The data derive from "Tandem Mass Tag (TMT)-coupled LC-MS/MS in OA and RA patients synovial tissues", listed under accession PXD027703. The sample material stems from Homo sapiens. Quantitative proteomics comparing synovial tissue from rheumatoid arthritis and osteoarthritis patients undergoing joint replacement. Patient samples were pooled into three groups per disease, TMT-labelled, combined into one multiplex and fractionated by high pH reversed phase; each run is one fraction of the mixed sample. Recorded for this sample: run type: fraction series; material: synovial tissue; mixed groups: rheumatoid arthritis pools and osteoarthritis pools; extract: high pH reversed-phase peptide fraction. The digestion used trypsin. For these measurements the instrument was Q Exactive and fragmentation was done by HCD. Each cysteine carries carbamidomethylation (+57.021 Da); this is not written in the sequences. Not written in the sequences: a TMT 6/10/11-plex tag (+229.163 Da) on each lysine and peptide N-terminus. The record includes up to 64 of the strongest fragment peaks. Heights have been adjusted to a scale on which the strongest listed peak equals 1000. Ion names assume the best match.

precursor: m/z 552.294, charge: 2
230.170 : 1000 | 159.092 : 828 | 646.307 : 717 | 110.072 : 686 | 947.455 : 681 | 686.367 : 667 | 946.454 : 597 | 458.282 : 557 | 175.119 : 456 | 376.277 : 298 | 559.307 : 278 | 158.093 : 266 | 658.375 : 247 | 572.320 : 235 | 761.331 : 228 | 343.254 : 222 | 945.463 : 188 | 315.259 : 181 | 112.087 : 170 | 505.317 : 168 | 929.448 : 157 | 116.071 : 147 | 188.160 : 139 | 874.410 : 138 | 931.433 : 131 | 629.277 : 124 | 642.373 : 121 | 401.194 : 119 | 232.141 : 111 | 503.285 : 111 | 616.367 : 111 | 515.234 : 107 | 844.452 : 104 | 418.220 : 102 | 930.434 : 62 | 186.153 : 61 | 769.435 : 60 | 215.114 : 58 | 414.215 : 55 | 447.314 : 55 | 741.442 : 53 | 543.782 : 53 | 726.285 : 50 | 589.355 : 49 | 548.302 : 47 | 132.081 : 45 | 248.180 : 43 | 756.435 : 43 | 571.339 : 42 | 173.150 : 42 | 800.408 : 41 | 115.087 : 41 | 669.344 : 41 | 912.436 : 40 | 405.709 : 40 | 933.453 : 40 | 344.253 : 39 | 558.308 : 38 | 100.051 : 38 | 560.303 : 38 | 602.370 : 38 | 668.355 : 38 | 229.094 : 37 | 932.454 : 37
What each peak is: 175.12: y1 +R, 232.14: y2 +G, 418.22: y3 +W, 646.31: y5 +NN, 761.33: y6 +D, 343.25: b1 +L, 458.28: b2 +D, 572.32: b3 +N, 686.37: b4 +N, 158.09: y1-NH3, 215.11: y2-NH3, 401.19: y3-NH3, 515.23: y4-NH3, 629.28: y5-NH3, 668.36: b4-H2O, 669.34: b4-NH3, 912.44: b6-NH3, 315.26: a1, 658.38: a4, 543.78: precursor-NH3 2+, 229.09: NN internal, 112.09: imm. R-NH3, 159.09: imm. W, 230.17: tag ion
Peptide call: LDNNWGR - 99%
Chemical formula: C45[13C]4H75N14[15N]O14 | Monoisotopic mass: 1102.5722 Da | Share of listed intensity explained: 56% | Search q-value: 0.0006 | Species: Homo sapiens | Precursor neutral mass: 1102.573 Da | Order not shown by the fragments: none